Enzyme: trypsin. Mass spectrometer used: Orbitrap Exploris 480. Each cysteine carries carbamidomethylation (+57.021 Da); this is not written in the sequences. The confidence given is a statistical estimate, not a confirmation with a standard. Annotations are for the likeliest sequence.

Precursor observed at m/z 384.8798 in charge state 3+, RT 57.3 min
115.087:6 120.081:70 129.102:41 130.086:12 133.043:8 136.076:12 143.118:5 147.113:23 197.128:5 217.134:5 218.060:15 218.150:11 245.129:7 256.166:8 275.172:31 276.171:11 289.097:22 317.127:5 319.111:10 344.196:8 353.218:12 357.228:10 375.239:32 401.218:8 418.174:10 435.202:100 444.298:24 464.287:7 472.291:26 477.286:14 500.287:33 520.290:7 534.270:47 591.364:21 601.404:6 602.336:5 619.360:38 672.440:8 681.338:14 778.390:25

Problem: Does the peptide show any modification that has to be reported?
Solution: No modifications to list.

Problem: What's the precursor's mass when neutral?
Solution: It comes to 1151.618 Da, via (m/z − 1.00728) × 3.

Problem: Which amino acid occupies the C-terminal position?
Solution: Lysine (K).

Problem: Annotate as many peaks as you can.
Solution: y1 +K = 147.113; y2 +A = 218.150; y3 +G = 275.172; y4 +C = 435.202; y5 +V = 534.270; y6 +F = 681.338; y7 +P = 778.390; b2 +FK = 276.171; b3 +V = 375.239; b4 +P = 472.291; b5 +F = 619.360; y1-H2O = 129.102; y1-NH3 = 130.086; y4-NH3 = 418.174; b3-H2O = 357.228; b5-NH3 = 602.336; a4 = 444.298; a5 = 591.364; internal VP = 197.128; internal PF-CO = 217.134; internal CG = 218.060; internal PF = 245.129; internal CGA = 289.097; internal VCG = 317.127; internal VPF = 344.196; immonium F = 120.081; immonium C(cam) = 133.043

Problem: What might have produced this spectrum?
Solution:
* FKVPFVCGAK: 0.99

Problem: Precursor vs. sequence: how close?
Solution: The theoretical m/z is 384.8793, which gives an error of +1.2 ppm.

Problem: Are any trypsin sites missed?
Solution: Missed cleavage count: 1; located after K2.